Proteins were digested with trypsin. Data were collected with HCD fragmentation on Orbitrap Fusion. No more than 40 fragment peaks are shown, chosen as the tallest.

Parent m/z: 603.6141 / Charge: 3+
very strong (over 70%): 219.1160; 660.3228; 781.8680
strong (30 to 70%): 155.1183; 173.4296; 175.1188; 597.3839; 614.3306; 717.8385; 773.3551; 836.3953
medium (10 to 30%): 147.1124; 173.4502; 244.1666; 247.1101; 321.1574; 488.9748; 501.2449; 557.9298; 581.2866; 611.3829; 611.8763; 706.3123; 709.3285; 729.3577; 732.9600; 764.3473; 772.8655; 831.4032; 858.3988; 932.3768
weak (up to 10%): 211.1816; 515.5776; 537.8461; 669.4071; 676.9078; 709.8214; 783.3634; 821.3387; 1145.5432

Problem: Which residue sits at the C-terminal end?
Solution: The residue is arginine (R).

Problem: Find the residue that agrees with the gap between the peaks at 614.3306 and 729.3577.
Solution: Here the gap is 115.0271, a match for aspartate (D) with its residue mass of 115.0269.

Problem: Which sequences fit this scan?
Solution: M(ox)VQN(deam)GTFREDLYYR (prob. 99%)

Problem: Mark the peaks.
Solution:
175.12: y1
501.24: y3
614.33: y4
729.36: y5
858.40: y6
581.29: y8++
660.32: y10++
717.84: y11++
781.87: y12++
831.40: y13++
247.11: b2
321.16: y2-NH3
709.33: y11-NH3++
772.87: y12-H2O++
773.36: y12-NH3++
219.12: a2